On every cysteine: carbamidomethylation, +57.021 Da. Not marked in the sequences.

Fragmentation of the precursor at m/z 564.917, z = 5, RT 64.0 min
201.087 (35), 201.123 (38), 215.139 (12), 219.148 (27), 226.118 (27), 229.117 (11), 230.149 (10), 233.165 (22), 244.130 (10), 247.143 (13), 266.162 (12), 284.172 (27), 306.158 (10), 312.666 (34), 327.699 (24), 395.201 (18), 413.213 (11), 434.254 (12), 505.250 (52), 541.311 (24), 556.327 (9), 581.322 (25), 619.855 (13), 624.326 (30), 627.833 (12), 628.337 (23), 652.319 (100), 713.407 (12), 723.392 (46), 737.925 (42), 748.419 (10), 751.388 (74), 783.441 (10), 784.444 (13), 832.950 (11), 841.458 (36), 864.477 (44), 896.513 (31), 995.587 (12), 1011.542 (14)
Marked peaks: 284.172 y2; 413.213 y3; 541.311 y4; 327.699 y5^2; 783.441 y6; 896.513 y7; 995.587 y8; 619.855 y10^2; 748.419 y13^2; 841.458 y15^2; 505.250 b5; 652.319 b6; 751.388 b7; 864.477 b8; 1011.542 b9; 627.833 b11^2; 266.162 y2-H2O; 395.201 y3-H2O; 832.950 y15-NH3^2; 624.326 a6; 723.392 a7; 219.148 FV-CO internal; 244.130 KD internal; 247.143 FV internal
Best match: SRGFGFVLFKDAASVDKVLELKEHK
Confidence: high
Close rivals: none close
Formula: C130H206N34O36; Calculated monoisotopic mass: 2819.5334 Da; Intensity explained: 66%; Bond coverage: 16 of 24; Protein: Heterogeneous nuclear ribonucleoprotein D-like (HNRNPDL, O14979); Position in protein: 188-212; Species: Homo sapiens; Observed mass: 2819.549 Da; Order not fixed by the main ion series: S1-G5, A13-V15, D16-K17, H24-K25

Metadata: Sample from Homo sapiens. Sample details: clinical group: rheumatoid arthritis; material: CD14+ monocytes; method: LC-MS/MS Q Exactive. Digest: trypsin. Ions fragmented via HCD.